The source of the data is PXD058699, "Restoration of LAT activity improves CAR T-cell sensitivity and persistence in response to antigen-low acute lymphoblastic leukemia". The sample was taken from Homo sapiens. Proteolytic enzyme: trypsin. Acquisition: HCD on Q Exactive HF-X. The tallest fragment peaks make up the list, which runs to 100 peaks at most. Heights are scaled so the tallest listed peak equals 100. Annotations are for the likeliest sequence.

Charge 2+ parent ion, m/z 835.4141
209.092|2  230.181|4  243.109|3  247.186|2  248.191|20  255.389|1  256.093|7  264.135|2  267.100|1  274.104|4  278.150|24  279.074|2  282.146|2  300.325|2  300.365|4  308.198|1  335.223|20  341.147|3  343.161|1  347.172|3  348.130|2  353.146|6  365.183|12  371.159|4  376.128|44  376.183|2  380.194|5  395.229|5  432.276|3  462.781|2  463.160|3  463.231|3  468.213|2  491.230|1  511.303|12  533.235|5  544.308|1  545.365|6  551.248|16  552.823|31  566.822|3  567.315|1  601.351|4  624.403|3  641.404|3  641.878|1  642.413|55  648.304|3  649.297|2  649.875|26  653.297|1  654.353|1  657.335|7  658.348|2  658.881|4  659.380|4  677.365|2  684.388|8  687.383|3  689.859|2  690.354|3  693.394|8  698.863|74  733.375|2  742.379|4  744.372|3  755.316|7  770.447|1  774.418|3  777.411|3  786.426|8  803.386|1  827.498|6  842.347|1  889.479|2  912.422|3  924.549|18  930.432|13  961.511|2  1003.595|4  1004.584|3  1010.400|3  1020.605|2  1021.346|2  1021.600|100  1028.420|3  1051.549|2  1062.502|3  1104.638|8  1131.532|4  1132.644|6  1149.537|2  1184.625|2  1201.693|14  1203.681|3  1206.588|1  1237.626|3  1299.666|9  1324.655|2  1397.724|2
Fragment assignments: 230.181 y2-H2O+, 248.191 y2+, 256.093 b3-H2O+, 264.135 internal-SPP-H2O, 274.104 b3+, 279.074 internal-PT(+79.97), 282.146 internal-SPP, 308.198 internal-PPI, 335.223 y3+, 343.161 a4+, 353.146 b4-H2O+, 371.159 b4+, 376.128 internal-PPT(+79.97), 380.194 internal-PPGQ, 395.229 internal-PPIS, 462.781 y9++, 463.160 internal-SPPT(+79.97), 468.213 b5+, 511.303 y10++, 545.365 y5+, 551.248 b6-H3PO4+, 552.823 y11-H3PO4++, 601.351 y12-H3PO4++, 624.403 y6-H2O+, 642.413 y6+, 648.304 b7-H3PO4+, 649.875 y13-H3PO4++, 689.859 y13-H2O++, 690.354 y13-NH3++, 693.394 y14-H3PO4++, 698.863 y13++, 733.375 y14-H2O++, 742.379 y14++, 786.426 precursor-H3PO4++, 827.498 y8+, 924.549 y9+, 930.432 b10-H3PO4+, 1003.595 y10-H2O+, 1004.584 y10-NH3+, 1010.400 b10-H2O+, 1021.600 y10+, 1028.420 b10+, 1104.638 y11-H3PO4+, 1201.693 y12-H3PO4+, 1237.626 b13-H3PO4+, 1299.666 y12+, 1324.655 b14-H3PO4+
Peptide candidates:
* GESPPT(+79.97)PPGQPPISPK(+4.03) [0.99]
Elemental formula: C71H109[2H]4N18O26P
Calculated monoisotopic mass: 1668.8062 Da
Backbone bonds with an ion: 11 of 15
Neutral mass: 1668.814 Da
Order not shown by the fragments: G1-E2, G9-Q10, P12-I13, P15-K16